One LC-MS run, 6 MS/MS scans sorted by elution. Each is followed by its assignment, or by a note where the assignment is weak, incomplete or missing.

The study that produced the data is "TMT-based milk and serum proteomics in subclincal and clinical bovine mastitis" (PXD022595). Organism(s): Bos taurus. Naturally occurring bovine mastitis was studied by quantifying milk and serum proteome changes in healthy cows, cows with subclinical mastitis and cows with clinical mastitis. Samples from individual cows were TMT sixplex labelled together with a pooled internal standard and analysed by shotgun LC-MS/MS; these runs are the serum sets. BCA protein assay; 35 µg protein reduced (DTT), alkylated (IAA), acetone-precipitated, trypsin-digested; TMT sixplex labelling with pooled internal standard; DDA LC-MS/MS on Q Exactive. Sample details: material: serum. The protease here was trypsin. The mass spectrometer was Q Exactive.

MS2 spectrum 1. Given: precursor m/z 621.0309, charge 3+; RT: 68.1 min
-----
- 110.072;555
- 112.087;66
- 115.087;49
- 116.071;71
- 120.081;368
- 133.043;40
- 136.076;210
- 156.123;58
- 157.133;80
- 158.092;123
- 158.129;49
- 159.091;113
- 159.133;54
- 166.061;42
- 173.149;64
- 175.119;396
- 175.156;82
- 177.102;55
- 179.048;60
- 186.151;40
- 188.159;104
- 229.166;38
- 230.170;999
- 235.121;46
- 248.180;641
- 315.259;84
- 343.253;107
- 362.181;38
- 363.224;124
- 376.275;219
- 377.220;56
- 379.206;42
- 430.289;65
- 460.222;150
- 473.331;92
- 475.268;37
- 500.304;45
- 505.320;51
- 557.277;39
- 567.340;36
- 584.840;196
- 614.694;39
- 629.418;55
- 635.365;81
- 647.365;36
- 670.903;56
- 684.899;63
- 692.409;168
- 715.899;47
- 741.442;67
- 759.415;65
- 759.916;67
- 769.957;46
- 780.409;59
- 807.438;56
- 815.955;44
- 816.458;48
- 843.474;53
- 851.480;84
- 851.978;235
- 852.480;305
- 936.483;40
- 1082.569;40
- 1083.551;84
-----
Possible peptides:
1. (+229.16)-LSHK(+229.16)EDTVLGFR picked at isotope +1 (confident)
Cleavages seen: 11 of 11 | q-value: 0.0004 | Species: Bos taurus
Marked peaks: 230.170 -> tag ion | 110.072 -> H immonium | 175.119 -> y1 | 120.081 -> F immonium | 584.840 -> b6^2+ | 692.409 -> y6 | 460.222 -> y8-17^2+ | 158.092 -> y1-17 | 343.253 -> b1 | 315.259 -> a1 | 635.365 -> b7^2+ | 759.916 -> y11^2+ isotope | 741.442 -> b9^2+ | 112.087 -> R-17 immonium | 430.289 -> b2 | 759.415 -> y11^2+ | 684.899 -> b8^2+ | 807.438 -> y7 | 843.474 -> b11^2+ | 715.899 -> y10^2+ | 769.957 -> b10^2+ | 379.206 -> y3 | 936.483 -> y8 | 614.694 -> precursor-18^3+ | 362.181 -> y3-17 | 475.268 -> y4-17 | 647.365 -> y9^2+ | 567.340 -> b3

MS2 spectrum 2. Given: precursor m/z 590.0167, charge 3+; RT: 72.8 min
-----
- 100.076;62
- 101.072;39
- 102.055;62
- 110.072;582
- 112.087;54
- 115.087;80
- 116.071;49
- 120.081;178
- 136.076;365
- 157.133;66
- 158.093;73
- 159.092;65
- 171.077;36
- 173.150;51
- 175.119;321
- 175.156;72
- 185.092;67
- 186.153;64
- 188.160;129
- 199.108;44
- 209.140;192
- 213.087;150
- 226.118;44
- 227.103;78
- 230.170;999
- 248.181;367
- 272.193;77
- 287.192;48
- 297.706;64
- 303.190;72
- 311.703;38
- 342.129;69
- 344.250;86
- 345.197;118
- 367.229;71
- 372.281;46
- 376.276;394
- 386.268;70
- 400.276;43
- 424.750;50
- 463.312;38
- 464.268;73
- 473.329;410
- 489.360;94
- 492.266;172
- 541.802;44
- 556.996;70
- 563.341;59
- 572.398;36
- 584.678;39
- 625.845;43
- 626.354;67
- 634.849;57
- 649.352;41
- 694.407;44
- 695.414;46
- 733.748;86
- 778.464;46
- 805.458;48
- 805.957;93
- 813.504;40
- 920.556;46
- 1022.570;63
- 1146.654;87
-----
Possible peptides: unknown

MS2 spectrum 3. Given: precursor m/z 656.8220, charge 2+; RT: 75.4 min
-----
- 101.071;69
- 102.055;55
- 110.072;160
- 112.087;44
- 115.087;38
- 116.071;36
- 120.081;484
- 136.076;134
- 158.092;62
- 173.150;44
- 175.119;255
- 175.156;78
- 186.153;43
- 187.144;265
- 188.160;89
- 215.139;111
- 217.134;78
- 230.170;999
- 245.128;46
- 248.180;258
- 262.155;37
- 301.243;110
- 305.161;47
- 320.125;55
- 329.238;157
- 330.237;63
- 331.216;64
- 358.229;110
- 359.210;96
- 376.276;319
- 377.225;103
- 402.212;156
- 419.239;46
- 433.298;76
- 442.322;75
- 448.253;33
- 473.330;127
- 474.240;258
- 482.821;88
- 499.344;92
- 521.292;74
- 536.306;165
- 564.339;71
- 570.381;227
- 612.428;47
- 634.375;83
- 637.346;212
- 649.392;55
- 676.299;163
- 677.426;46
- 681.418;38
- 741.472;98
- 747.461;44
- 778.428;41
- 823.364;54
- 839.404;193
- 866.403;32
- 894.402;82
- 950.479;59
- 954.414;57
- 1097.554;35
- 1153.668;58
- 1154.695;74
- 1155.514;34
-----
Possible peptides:
1. (+229.16)-EN(+0.98)SDFAPFR (confident)
Precursor error: -0.3 ppm | Cleavages seen: 6 of 8 | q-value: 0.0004
Marked peaks: 230.170 -> tag ion | 120.081 -> F immonium | 474.240 -> b2 | 175.119 -> y1 | 637.346 -> y5 | 839.404 -> y7 | 676.299 -> b4 | 402.212 -> y3-17 | 359.210 -> b1 | 894.402 -> b6 | 331.216 -> a1 | 158.092 -> y1-17 | 102.055 -> E immonium | 823.364 -> b5 | 305.161 -> y2-17 | 419.239 -> y3 | 112.087 -> R-17 immonium | 866.403 -> a6

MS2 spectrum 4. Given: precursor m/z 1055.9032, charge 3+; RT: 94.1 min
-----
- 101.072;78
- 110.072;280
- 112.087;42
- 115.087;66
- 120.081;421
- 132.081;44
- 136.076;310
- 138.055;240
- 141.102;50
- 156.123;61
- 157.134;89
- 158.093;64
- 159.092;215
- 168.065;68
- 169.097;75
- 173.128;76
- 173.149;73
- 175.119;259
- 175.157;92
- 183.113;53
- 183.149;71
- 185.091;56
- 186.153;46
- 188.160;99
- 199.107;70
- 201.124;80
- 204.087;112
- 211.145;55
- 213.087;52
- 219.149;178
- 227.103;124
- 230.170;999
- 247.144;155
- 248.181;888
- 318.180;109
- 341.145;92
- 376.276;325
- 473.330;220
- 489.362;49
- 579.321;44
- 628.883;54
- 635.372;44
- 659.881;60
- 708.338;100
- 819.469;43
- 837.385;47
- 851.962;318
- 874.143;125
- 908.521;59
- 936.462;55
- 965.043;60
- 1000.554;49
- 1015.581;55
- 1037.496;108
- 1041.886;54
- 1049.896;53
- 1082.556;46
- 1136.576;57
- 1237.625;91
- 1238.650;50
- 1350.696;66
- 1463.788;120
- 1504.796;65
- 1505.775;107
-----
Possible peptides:
1. VFALDQK(+229.16)MRPATDILTVTVENSQGFR (probable)
Precursor error: +0.7 ppm | Cleavages seen: 12 of 25 | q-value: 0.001
Marked peaks: 230.170 -> tag ion | 120.081 -> F immonium | 851.962 -> b13^2+ | 175.119 -> y1 | 219.149 -> a2 | 247.144 -> b2 | 1463.788 -> y13 | 318.180 -> b3 | 1037.496 -> y9 | 708.338 -> y6 | 1237.625 -> y11 | 101.072 -> Q immonium | 1350.696 -> y12 | 158.093 -> y1-17 | 965.043 -> b15^2+ | 659.881 -> b9^2+ | 908.521 -> b14^2+ | 1136.576 -> y10 | 936.462 -> y8 | 1015.581 -> b16^2+ | 1049.896 -> precursor-18^3+ | 837.385 -> y7 | 112.087 -> R-17 immonium

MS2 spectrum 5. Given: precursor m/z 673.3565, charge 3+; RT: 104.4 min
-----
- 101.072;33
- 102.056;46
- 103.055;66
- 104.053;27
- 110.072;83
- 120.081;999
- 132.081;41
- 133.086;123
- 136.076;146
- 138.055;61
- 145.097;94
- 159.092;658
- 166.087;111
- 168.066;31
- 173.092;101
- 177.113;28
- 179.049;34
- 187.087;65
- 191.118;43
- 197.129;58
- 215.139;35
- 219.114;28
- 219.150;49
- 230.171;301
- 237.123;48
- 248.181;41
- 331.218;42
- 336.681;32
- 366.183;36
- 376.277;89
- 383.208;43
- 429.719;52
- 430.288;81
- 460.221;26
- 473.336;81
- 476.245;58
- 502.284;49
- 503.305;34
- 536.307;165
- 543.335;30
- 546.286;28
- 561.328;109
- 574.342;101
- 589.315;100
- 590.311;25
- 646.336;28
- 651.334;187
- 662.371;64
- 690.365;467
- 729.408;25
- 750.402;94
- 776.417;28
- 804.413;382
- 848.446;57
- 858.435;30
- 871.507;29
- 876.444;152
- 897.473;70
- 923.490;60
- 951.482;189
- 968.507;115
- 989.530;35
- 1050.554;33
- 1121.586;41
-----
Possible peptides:
1. (+229.16)-TVMENFVAFVDK(+229.16)C(+57.02) (confident)
Precursor error: +2.9 ppm | Cleavages seen: 12 of 12 | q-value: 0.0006 | Species: Bos taurus | Termini: one end was not made by the enzyme
Marked peaks: 120.081 -> F immonium | 690.365 -> b4 | 804.413 -> b5 | 230.171 -> tag ion | 951.482 -> b6 | 651.334 -> y3 | 536.307 -> y2 | 968.507 -> y6 | 561.328 -> b3 | 750.402 -> y4 | 430.288 -> b2 | 897.473 -> y5 | 662.371 -> a4 | 923.490 -> a6 | 476.245 -> y6-17^2+ | 102.056 -> E immonium | 191.118 -> int(AF-28) | 331.218 -> b1 | 1121.586 -> b8 | 179.049 -> y1 | 1050.554 -> b7 | 776.417 -> a5 | 219.114 -> int(AF) | 104.053 -> M immonium

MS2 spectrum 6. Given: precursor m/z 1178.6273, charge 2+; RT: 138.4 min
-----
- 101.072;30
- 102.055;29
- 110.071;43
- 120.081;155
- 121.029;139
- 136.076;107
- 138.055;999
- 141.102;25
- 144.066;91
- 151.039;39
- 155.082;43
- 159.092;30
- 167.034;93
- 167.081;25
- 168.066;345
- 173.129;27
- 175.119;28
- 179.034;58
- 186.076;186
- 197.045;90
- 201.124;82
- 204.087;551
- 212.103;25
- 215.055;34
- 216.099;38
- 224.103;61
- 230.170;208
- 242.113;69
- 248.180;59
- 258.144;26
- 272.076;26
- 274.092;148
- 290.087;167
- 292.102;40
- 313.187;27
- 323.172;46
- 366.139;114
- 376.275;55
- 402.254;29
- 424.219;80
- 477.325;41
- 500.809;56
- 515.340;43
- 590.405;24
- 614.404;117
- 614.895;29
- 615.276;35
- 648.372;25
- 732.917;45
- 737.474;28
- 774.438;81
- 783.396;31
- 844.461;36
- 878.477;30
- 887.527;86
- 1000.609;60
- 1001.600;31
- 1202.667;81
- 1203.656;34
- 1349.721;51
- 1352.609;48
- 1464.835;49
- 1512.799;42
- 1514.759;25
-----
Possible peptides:
1. (+229.16)-ATLVC(+57.02)LISDFYPGSVTVVW (probable)
Precursor error: +0.6 ppm | Cleavages seen: 9 of 18 | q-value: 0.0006 | Termini: one end was not made by the enzyme
Marked peaks: 230.170 -> tag ion | 120.081 -> F immonium | 614.404 -> b4 | 136.076 -> Y immonium | 887.527 -> b6 | 774.438 -> b5 | 1202.667 -> b9 | 1000.609 -> b7 | 1349.721 -> b10 | 515.340 -> b3 | 1512.799 -> b11 | 844.461 -> y8 | 159.092 -> W immonium | 402.254 -> b2